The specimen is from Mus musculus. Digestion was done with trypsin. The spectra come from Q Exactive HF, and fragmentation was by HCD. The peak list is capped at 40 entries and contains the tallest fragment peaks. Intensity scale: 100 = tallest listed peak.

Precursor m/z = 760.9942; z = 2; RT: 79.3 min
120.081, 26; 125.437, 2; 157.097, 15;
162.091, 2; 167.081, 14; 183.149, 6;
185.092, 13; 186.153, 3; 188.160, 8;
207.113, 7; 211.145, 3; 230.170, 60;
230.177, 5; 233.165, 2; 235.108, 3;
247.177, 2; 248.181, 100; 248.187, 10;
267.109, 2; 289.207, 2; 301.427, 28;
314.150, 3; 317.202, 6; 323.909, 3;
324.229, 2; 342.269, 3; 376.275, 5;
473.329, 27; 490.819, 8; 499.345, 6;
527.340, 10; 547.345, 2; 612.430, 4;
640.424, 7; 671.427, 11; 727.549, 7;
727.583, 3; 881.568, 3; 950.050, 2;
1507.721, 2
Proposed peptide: [TMT6plex]-SPLLPLPTPK[TMT6plex]
Confidence: 99%
Mods: a TMT 6/10/11-plex tag on the N-terminus and a TMT 6/10/11-plex tag on K10 | Formula: C67[13C]8H127N13[15N]2O17 | Error: -0.3 ppm | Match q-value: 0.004 | Order not shown by the fragments: P2-L3, P5-L6, P7-T8
Fragment matches: 230.170 -> intact tag | 289.207 -> a1 | 317.202 -> b1 | 376.275 -> y1 | 473.329 -> y2 | 499.345 -> a3 | 527.340 -> b3 | 612.430 -> a4 | 640.424 -> b4 | 671.427 -> y4 | 881.568 -> y6